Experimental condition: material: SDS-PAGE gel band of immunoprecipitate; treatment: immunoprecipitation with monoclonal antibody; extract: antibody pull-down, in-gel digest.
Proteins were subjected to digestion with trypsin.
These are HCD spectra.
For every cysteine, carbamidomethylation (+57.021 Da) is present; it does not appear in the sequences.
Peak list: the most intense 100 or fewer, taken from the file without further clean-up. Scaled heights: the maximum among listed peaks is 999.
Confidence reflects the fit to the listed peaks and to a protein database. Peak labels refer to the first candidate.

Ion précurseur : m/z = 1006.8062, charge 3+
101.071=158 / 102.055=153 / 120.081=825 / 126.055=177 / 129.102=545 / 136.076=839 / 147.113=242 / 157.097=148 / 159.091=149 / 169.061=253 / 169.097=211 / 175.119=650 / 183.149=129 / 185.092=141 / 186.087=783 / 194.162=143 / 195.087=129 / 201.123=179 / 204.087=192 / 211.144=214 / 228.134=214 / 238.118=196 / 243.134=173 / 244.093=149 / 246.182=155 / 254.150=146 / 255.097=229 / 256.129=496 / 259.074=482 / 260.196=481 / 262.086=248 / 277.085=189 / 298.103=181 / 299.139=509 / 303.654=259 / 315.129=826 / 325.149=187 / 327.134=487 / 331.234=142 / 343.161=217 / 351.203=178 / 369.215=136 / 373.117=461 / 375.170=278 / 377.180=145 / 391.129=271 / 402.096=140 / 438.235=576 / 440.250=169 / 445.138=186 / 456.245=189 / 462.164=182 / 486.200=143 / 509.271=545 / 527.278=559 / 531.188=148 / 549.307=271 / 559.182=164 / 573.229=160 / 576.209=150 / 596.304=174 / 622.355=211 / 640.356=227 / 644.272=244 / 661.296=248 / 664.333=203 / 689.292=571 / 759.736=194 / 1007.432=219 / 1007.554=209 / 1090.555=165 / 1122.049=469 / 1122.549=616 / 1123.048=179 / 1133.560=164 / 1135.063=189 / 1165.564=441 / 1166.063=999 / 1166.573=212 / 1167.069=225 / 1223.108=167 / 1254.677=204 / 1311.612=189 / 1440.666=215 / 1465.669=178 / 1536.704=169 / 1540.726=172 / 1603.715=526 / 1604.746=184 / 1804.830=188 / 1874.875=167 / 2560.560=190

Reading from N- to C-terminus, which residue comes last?
Residue: lysine (K).

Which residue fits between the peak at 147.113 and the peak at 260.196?
A difference of 113.083 is observed; it matches leucine or isoleucine (L/I), residue mass 113.084.

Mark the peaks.
immonium Q (101.071), immonium E (102.055), immonium F (120.081), y1-H2O (129.102), immonium Y (136.076), y1 (147.113), b2-NH3 (169.061), b2 (186.087), SPA-H2O internal (238.118), SPA internal (256.129), y2 (260.196), b3-NH3 (298.103), b3 (315.129), y3 (331.234), SPAS internal (343.161), ISPA internal (369.215), NEM[+15.9949]-H2O internal (373.117), M[+15.9949]NI internal (375.170), NEM[+15.9949] internal (391.129), PASLA internal (440.250), b4-NH3 (445.138), b4 (462.164), PASLAS internal (527.278), y5 (549.307), b5-NH3 (559.182), b5 (576.209), a6 (661.296), y6 (664.333), b6 (689.292), y20++ (1122.049), y20++ M+1 (1122.549), y20++ M+2 (1123.048), y21-CH4SO++ (1133.560), y21++ (1165.564), y21++ M+1 (1166.063), y21++ M+2 (1166.573), y21++ M+3 (1167.069), y12 (1440.666), y26-NH3++ (1465.669), y16 (1874.875)

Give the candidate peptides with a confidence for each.
#1 ANEM[+15.9949]NISPASLASLYEEDFKQDM[+15.9949]AALK, firm, 99%

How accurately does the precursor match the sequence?
The mass error is -1.0 ppm, as the calculated m/z is 1006.8072.

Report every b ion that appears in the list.
b2, b3, b4, b5 and b6.

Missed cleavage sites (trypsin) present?
1 left uncut: after K20.